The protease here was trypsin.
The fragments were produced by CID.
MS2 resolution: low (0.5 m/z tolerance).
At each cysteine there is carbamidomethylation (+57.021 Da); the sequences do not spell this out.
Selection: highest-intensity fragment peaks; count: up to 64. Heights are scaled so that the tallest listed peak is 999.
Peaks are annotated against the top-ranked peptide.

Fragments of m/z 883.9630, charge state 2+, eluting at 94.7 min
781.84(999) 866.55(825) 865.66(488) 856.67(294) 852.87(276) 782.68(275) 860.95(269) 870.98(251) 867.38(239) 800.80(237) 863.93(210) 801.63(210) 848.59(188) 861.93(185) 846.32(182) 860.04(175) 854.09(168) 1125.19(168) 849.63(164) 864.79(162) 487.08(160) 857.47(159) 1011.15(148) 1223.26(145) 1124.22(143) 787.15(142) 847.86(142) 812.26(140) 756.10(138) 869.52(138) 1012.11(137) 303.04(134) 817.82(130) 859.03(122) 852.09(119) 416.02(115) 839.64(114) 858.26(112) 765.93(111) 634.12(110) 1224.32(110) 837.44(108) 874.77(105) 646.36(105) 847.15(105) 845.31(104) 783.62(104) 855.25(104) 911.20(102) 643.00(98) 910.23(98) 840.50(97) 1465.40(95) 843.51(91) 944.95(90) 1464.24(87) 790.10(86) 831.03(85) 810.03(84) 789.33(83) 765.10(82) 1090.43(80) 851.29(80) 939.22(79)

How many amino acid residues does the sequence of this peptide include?
16 residues.

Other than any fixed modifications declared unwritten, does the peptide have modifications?
Yes. Mods: oxidation on M2.

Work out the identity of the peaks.
y3 +GAR (303.04) | y4 +L (416.02) | y5 +A (487.08) | y6 +F (634.12) | y8 +EF (910.23) | y9 +T (1011.15) | y10 +I (1124.22) | y11 +V (1223.26) | y13 +LE (1465.40) | y14(2+) +P (781.84) | b6 (643.00) | b7 +I (756.10) | precursor-18(2+) (874.77) | y11 iso1 (1224.32)

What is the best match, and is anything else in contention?
GM[+15.9949]PLEVITEFFALGAR
ID confidence: very high, 99%
Other possibilities: none found

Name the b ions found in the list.
b6 and b7.